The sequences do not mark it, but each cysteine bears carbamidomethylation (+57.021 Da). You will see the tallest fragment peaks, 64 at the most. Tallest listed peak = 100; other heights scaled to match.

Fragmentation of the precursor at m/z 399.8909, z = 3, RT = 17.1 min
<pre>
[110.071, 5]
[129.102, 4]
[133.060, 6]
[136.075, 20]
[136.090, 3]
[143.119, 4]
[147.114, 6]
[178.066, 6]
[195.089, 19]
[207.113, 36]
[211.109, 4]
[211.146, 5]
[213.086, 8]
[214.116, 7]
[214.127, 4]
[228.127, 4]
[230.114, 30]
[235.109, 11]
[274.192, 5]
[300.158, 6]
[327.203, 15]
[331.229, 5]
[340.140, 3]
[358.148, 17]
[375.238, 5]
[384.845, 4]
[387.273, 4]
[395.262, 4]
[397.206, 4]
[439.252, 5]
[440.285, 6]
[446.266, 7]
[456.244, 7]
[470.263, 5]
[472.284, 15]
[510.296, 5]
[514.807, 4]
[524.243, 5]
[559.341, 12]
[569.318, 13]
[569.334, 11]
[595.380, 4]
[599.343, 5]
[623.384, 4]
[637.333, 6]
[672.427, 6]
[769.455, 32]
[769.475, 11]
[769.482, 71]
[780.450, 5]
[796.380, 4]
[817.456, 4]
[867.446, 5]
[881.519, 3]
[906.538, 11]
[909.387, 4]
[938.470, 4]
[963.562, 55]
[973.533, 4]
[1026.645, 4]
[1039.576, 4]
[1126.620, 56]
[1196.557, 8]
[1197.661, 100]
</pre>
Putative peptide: AYGHPLIDAIK, almost certain
Chemical formula: C56H88N14O15; Calculated monoisotopic mass: 1196.6554 Da; Precursor mass error: -3.7 ppm; Backbone bonds with an ion: 10 of 10; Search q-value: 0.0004; From protein: Annexin (TASK_LOCUS9043, A0A0R3WE21)
What each peak is:
<pre>
[110.071, 5] "immonium H"
[129.102, 4] "y1-H2O"
[133.060, 6] "unknown"
[136.075, 20] "immonium Y"
[136.090, 3] "unknown"
[143.119, 4] "unknown"
[147.114, 6] "y1"
[178.066, 6] "unknown"
[195.089, 19] "int. GH"
[207.113, 36] "a2"
[211.109, 4] "unknown"
[211.146, 5] "int. PL"
[213.086, 8] "unknown"
[214.116, 7] "unknown"
[214.127, 4] "unknown"
[228.127, 4] "unknown"
[230.114, 30] "unknown"
[235.109, 11] "b2"
[274.192, 5] "unknown"
[300.158, 6] "int. IDA"
[327.203, 15] "unknown"
[331.229, 5] "y3"
[340.140, 3] "unknown"
[358.148, 17] "int. YGH"
[375.238, 5] "unknown"
[384.845, 4] "unknown"
[387.273, 4] "unknown"
[395.262, 4] "unknown"
[397.206, 4] "unknown"
[439.252, 5] "int. PLID"
[440.285, 6] "unknown"
[446.266, 7] "y4"
[456.244, 7] "unknown"
[470.263, 5] "unknown"
[472.284, 15] "unknown"
[510.296, 5] "unknown"
[514.807, 4] "unknown"
[524.243, 5] "unknown"
[559.341, 12] "y5"
[569.318, 13] "unknown"
[569.334, 11] "unknown"
[595.380, 4] "unknown"
[599.343, 5] "unknown"
[623.384, 4] "unknown"
[637.333, 6] "unknown"
[672.427, 6] "y6"
[769.455, 32] "unknown"
[769.475, 11] "unknown"
[769.482, 71] "y7"
[780.450, 5] "unknown"
[796.380, 4] "unknown"
[817.456, 4] "unknown"
[867.446, 5] "b8"
[881.519, 3] "unknown"
[906.538, 11] "y8"
[909.387, 4] "unknown"
[938.470, 4] "b9"
[963.562, 55] "y9"
[973.533, 4] "unknown"
[1026.645, 4] "unknown"
[1039.576, 4] "unknown"
[1126.620, 56] "y10"
[1196.557, 8] "unknown"
[1197.661, 100] "p"
</pre>

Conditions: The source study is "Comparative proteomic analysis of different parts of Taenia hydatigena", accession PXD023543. The sample comes from Taenia hydatigena. Protein digestion was performed with trypsin. Instrument = TripleTOF 5600.